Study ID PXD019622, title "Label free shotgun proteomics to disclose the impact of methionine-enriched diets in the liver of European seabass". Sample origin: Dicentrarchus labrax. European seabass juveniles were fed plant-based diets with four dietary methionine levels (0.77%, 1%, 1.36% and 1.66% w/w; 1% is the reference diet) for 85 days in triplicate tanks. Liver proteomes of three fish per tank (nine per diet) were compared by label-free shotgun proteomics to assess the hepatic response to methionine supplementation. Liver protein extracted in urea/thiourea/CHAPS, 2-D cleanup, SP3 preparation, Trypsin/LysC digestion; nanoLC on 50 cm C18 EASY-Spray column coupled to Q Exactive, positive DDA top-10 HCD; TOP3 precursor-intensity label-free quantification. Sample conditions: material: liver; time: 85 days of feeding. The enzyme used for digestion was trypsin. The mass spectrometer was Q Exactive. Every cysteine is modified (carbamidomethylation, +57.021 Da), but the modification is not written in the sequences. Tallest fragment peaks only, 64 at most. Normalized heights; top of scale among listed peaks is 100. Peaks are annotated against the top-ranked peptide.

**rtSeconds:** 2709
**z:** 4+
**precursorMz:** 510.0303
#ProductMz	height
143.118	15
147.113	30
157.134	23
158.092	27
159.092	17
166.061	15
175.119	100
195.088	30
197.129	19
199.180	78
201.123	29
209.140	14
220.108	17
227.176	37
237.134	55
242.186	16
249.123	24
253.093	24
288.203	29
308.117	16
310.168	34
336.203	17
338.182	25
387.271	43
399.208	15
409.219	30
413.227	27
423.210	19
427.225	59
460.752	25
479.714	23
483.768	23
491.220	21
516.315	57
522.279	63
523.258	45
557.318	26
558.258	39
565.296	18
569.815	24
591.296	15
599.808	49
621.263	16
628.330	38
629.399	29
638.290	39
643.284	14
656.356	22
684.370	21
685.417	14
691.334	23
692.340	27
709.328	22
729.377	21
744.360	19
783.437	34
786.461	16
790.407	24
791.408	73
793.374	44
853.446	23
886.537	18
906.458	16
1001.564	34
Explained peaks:
175.119  y1 +R
288.203  y2 +L
387.271  y3 +V
516.315  y4 +E
629.399  y5 +I
886.537  y7 +KE
1001.564  y8 +D
569.815  y9++ +H
628.330  b6
427.225  b12+++
158.092  y1-NH3
409.219  internal VATH
Best hit: GALKEEVATHDKEIEVLR
P(correct): 0.99
Other candidates: n/a
Chemical formula: C88H149N25O30
Calculated monoisotopic mass: 2036.0902 Da
Precursor mass error: +0.9 ppm
Source protein: Cingulin (LOC127366716, A0A8C4F1Y5)
Taxon: Dicentrarchus labrax
Measured neutral mass: 2036.092 Da
Residues whose order the peaks leave open: G1-E6, V7-T9